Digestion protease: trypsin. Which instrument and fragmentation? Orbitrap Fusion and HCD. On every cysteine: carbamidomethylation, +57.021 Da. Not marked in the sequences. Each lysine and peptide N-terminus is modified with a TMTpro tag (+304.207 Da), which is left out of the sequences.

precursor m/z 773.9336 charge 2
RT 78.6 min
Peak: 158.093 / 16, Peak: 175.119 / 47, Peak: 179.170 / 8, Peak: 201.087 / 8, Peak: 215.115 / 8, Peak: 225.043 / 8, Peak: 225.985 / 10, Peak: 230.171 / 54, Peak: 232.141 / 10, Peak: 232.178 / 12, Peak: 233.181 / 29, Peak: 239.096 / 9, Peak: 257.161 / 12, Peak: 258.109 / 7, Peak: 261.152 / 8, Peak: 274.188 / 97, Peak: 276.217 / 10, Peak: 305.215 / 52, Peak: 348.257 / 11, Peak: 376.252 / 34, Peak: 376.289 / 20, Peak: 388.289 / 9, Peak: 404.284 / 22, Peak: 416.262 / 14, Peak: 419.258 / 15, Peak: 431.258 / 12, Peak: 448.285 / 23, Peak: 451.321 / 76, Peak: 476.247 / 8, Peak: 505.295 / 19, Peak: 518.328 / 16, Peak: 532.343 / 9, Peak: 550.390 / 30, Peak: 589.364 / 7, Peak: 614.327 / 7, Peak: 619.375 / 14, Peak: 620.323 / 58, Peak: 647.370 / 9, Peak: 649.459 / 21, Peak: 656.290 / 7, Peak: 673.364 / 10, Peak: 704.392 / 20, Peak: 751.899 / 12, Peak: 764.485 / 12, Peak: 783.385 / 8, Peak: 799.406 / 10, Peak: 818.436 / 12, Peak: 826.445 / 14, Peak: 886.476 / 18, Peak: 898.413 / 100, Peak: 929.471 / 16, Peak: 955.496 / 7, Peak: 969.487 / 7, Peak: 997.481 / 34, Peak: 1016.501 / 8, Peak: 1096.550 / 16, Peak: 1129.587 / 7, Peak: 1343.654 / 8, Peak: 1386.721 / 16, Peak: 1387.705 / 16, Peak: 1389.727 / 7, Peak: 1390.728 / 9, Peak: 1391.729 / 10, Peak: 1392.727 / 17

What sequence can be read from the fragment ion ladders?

The neutral mass is 1545.853 Da for the 2+ precursor at m/z 773.9336.

Series: y; read from: C-terminus; start: water plus a proton (19.018):
y1 451.321: +432.303 = K(+304.21)
y2 550.390: +99.069 = V
y3 649.459: +99.069 = V
y4 764.485: +115.026 = D
Interval from the last y ion to the full peptide (MH+): 782.37 = unidentified residues

b series, N-terminal end first, starting from the mass of a proton (1.007):
b1 376.252: +375.245 = A with the terminal +304.21
b2 505.295: +129.043 = E
b3 620.323: +115.028 = D
b4 783.385: +163.062 = Y
b5 898.413: +115.028 = D
b6 997.481: +99.068 = V
b7 1096.550: +99.069 = V
Gap between the last b ion and the whole peptide (MH+, less water): 432.30 = K(+304.21)

The matched sequence, AEDYDVVK, has a theoretical mass of 1545.854 Da.

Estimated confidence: high
Interpreted peaks:
m/z 451.32: y1
m/z 550.39: y2
m/z 649.46: y3
m/z 764.49: y4
m/z 376.25: b1
m/z 505.30: b2
m/z 620.32: b3
m/z 783.39: b4
m/z 898.41: b5
m/z 997.48: b6
m/z 1096.55: b7
m/z 348.26: a1
m/z 969.49: a6
m/z 305.22: cleaved tag